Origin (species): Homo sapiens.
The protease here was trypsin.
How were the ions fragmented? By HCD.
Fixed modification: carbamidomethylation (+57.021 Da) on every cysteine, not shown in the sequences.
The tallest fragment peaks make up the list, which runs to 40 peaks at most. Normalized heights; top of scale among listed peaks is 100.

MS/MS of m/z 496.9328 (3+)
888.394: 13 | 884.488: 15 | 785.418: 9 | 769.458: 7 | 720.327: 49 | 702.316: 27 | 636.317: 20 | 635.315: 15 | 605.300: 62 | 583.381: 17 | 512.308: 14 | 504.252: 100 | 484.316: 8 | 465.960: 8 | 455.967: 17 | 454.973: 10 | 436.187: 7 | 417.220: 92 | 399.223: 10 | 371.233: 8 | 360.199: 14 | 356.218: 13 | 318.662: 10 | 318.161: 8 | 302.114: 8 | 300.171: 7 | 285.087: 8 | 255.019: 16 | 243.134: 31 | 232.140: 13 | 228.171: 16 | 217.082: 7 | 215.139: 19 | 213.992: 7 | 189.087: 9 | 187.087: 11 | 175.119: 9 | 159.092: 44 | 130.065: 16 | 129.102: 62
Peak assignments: y1 +R at 175.119 | y2 +G at 232.140 | y3 +Q at 360.199 | y4 +G at 417.220 | y5 +S at 504.252 | y6 +T at 605.300 | y7 +D at 720.327 | b2 +VK at 228.171 | b5 +LEL at 583.381 | b6 +W at 769.458 | b7 +D at 884.488 | y7-H2O at 702.316 | y8-H2O at 888.394 | TS internal at 189.087 | LE-CO internal at 215.139 | DT internal at 217.082 | LE internal at 243.134 | LW internal at 300.171 | WD internal at 302.114 | LEL internal at 356.218 | KLEL internal at 484.316 | imm. W at 159.092
Peptide call: VKLELWDTSGQGR
Certainty: leaning, 70%
Alternatives: VKLQ[Deamidated]LWDTSGQGR (doubtful, 20%)
More than one sequence is compatible with the scan.
Observed mass: 1487.777 Da